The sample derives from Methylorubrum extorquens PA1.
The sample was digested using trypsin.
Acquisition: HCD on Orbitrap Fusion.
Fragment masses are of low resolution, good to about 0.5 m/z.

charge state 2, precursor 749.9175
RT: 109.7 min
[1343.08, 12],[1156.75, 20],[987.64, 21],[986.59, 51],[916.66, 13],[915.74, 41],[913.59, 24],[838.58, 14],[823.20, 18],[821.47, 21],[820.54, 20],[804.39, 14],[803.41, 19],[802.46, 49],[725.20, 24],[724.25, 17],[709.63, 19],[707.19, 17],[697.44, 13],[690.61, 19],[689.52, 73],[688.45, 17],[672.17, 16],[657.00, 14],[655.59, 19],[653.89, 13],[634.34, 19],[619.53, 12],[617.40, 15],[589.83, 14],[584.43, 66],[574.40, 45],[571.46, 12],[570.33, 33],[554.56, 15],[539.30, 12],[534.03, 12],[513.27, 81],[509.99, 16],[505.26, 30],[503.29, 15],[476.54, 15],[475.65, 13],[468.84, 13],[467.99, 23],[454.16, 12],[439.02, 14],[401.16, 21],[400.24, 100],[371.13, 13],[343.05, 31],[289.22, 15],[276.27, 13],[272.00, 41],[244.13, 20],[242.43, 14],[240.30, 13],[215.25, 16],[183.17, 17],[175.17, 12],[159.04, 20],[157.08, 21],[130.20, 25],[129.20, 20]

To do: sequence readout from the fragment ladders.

Precursor: m/z 749.9175; charge: 2+; neutral mass: 1497.820 Da.

y series, reading in from the C-terminus, initial value water plus a proton (19.018):
y1 175.17: +156.15 = R
y2 276.27: +101.10 = T
y4 503.29: +227.02 = a gap consistent with A + R, or K/Q + V, or L/I + N
y5 574.40: +71.11 = A
y6 689.52: +115.12 = D
y7 802.46: +112.94 = L/I
y8 915.74: +113.28 = L/I
y9 986.59: +70.85 = A
y11 1156.75: +170.16 = a gap consistent with A + V, or G + L/I
Remaining mass between the last y ion and MH+: 342.08 = a gap consistent with R + W

b ladder from the N-terminus, baseline proton = 1.007:
b? 157.08: +156.07 = a gap consistent with R, or G + V
b? 272.00: +114.92 = D
b? 343.05: +71.05 = A
b? 400.24: +57.19 = G
b? 513.27: +113.03 = L/I
b? 584.43: +71.16 = A
b? 697.44: +113.01 = L/I

Reading, N- to C-terminus: (156.07 Da)DAGLALLDA(227.02 Da)TR (unresolved stretches are given as masses). Mass does not tell L from I, so L stands for either.

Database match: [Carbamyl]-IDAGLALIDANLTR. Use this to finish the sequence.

156.07: [Carbamyl]-I, 156.090 by calculation
227.02: NL, 227.127 by calculation
The peptide's calculated mass is 1497.815 Da.

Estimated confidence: strong, 90%
Interpreted peaks: 175.17 [y1 +R] | 276.27 [y2 +T] | 503.29 [y4 +NL] | 574.40 [y5 +A] | 689.52 [y6 +D] | 802.46 [y7 +I] | 915.74 [y8 +L] | 986.59 [y9 +A] | 1156.75 [y11 +GL] | 672.17 [y13++ +DA] | 157.08 [b1 +[Carbamyl]-I] | 272.00 [b2 +D] | 343.05 [b3 +A] | 400.24 [b4 +G] | 513.27 [b5 +L] | 584.43 [b6 +A] | 697.44 [b7 +L] | 129.20 [a1] | 244.13 [a2] | 401.16 [b4 M+1] | 690.61 [y6 M+1] | 803.41 [y7 M+1] | 916.66 [y8 M+1] | 987.64 [y9 M+1]